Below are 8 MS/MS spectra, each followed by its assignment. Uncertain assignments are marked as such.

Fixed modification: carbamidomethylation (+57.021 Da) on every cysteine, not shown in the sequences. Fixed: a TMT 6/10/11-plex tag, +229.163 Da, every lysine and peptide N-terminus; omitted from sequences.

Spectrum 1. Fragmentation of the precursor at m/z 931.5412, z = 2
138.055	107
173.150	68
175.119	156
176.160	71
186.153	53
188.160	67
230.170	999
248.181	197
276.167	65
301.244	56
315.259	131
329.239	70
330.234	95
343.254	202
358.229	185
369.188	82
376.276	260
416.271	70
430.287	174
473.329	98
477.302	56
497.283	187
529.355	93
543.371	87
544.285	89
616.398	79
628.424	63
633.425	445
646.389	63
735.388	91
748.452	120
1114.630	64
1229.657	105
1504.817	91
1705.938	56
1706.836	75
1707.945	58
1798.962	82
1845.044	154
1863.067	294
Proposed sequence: LSLTNQLDDTRK
Confidence in the match: 0.99
Peak labels: 230.170 tag ion; 633.425 y3; 376.276 y1; 343.254 b1; 430.287 b2; 315.259 a1; 748.452 y4; 1229.657 b9; 735.388 b11-NH3^2; 543.371 b3; 616.398 y3-NH3; 1114.630 b8

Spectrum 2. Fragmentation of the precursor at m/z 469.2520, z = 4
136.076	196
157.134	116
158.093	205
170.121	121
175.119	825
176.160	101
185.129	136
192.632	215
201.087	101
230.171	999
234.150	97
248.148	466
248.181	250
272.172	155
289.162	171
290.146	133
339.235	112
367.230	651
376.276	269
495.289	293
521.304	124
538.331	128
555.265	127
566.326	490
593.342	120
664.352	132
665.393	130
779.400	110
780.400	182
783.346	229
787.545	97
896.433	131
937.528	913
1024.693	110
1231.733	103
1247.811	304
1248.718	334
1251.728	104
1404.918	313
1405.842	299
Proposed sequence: HQAVLAEINNHENR
Confidence in the match: 0.99
Peak labels: 230.171 tag ion; 175.119 y1; 367.230 b1; 566.326 b3; 248.148 b2^2; 495.289 b2; 783.346 y6; 158.093 y1-NH3; 289.162 y2; 896.433 y7; 665.393 b4; 538.331 a3; 555.265 y4; 339.235 a1

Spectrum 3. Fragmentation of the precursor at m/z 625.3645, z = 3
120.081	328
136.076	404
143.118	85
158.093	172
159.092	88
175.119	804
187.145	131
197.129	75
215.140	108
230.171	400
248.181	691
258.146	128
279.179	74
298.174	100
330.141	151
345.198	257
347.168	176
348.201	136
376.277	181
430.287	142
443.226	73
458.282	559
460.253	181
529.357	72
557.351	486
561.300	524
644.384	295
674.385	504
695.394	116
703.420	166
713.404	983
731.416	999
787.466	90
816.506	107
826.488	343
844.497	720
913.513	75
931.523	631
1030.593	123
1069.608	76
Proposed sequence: DLVSSLVSGLLTIGDR
Confidence in the match: 0.99
Peak labels: 731.416 b5; 713.404 b5-H2O; 175.119 y1; 844.497 b6; 931.523 y9; 458.282 b2; 561.300 y5; 674.385 y6; 557.351 b3; 230.171 tag ion; 826.488 b6-H2O; 644.384 b4; 345.198 b1; 460.253 y4; 347.168 y3; 158.093 y1-NH3; 703.420 a5; 330.141 y3-NH3; 430.287 a2; 187.145 int. LT-CO; 258.146 int. SGL; 1030.593 b8; 215.140 int. LT; 816.506 a6; 787.466 y7; 1069.608 b9-H2O; 913.513 y9-H2O; 197.129 int. LT-H2O; 443.226 y4-NH3; 529.357 a3

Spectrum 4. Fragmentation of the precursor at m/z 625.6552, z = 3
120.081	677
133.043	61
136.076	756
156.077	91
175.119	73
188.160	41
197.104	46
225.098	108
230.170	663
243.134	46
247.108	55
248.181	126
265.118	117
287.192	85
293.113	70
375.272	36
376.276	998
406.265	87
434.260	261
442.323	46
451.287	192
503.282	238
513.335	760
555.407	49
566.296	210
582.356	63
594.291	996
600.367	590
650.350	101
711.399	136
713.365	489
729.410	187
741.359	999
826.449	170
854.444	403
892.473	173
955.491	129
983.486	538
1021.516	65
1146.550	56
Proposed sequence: GFCFLEYESHK
Confidence in the match: 0.99
Peak labels: 741.359 b4; 376.276 y1; 594.291 b3; 513.335 y2; 136.076 Y immonium; 120.081 F immonium; 230.170 tag ion; 600.367 y3; 983.486 b6; 713.365 a4; 854.444 b5; 434.260 b2; 566.296 a3; 729.410 y4; 892.473 y5; 826.449 a5; 711.399 y4-H2O; 955.491 a6; 265.118 int. EY-CO; 225.098 int. SH; 406.265 a2; 287.192 b1; 293.113 int. EY; 1021.516 y6; 582.356 y3-H2O; 133.043 C(cam) immonium; 1146.550 b7; 243.134 int. LE; 197.104 int. SH-CO

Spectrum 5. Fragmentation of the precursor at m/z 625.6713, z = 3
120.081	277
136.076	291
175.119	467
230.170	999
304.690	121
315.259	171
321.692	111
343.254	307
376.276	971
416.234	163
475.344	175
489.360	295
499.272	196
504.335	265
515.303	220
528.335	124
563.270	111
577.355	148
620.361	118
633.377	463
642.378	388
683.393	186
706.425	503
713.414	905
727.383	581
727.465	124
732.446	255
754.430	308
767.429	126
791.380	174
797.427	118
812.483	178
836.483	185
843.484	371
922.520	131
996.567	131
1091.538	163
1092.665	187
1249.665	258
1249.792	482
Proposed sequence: GEM(ox)LDLQHGLTFLR
Confidence in the match: 0.90
Peak labels: 230.170 tag ion; 727.383 b5-CH4SO; 706.425 y6; 175.119 y1; 843.484 y7; 120.081 F immonium; 499.272 b3-CH4SO; 791.380 b5; 416.234 b2; 563.270 b3

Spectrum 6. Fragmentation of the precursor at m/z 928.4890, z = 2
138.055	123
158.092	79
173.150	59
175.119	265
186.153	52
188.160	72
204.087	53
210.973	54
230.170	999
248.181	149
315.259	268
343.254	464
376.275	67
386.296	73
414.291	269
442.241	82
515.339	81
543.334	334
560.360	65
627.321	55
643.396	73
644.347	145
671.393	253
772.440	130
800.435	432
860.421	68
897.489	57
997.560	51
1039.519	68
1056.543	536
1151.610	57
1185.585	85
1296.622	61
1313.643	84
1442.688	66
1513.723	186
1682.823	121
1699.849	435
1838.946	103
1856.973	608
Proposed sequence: LAEQEPVSENANGLR
Confidence in the match: 0.99
Peak labels: 230.170 tag ion; 1056.543 y10; 343.254 b1; 800.435 b5; 543.334 b3; 414.291 b2; 315.259 a1; 175.119 y1; 671.393 b4; 1513.723 y14; 644.347 y6; 772.440 a5; 1185.585 y11; 1313.643 y12; 442.241 y4-NH3; 515.339 a3; 158.092 y1-NH3; 643.396 a4; 386.296 a2; 1039.519 y10-NH3; 860.421 y8; 1442.688 y13; 1296.622 y12-NH3; 897.489 b6; 627.321 y6-NH3

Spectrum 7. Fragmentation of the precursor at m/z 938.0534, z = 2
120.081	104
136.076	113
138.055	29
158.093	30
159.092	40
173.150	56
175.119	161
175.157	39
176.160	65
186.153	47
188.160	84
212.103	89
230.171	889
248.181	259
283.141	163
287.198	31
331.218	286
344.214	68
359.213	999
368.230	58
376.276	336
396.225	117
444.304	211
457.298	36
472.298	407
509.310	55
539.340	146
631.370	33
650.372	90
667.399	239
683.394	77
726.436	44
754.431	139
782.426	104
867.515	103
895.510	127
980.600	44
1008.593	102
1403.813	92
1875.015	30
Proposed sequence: EIPNAIILDQYK
Confidence in the match: 0.99
Peak labels: 359.213 b1; 230.171 tag ion; 472.298 b2; 376.276 y1; 331.218 a1; 667.399 y3; 444.304 a2; 283.141 int. PNA; 539.340 y2; 754.431 b5; 895.510 y5; 396.225 int. IPNA; 136.076 Y immonium; 782.426 y4; 867.515 b6; 1008.593 y6; 1403.813 y10; 650.372 y3-NH3; 212.103 int. PN; 683.394 b4; 509.310 int. PNAII; 980.600 b7; 726.436 a5

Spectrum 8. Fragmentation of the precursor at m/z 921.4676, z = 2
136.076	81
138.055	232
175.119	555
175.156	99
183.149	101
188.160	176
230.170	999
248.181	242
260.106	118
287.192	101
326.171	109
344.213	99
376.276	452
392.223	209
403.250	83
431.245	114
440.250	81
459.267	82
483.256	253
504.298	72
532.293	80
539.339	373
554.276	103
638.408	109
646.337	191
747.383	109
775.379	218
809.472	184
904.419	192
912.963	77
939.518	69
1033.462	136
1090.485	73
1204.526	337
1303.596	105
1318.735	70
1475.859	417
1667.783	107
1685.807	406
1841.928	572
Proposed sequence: not identified

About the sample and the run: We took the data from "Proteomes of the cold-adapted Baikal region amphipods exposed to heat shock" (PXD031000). The study compares the proteome response to acute heat shock in three amphipod species, two cold-adapted endemics and one widespread Holarctic species. Animals acclimated at 6 °C were exposed to 24.6 °C or kept at 6 °C for 24 h, with additional pre-exposure controls and a pooled reference, multiplexed by TMT 10-plex labelling. Recorded for this sample: organism: Eulimnogammarus verrucosus; material: whole body; mixed conditions: heat shock (24.6 °C, 24 h), control 6 °C before and after exposition, pooled reference. Proteolytic enzyme: trypsin. Measured on Q Exactive. Where isotope peaks gave a fragment's charge, it was converted to its singly charged m/z.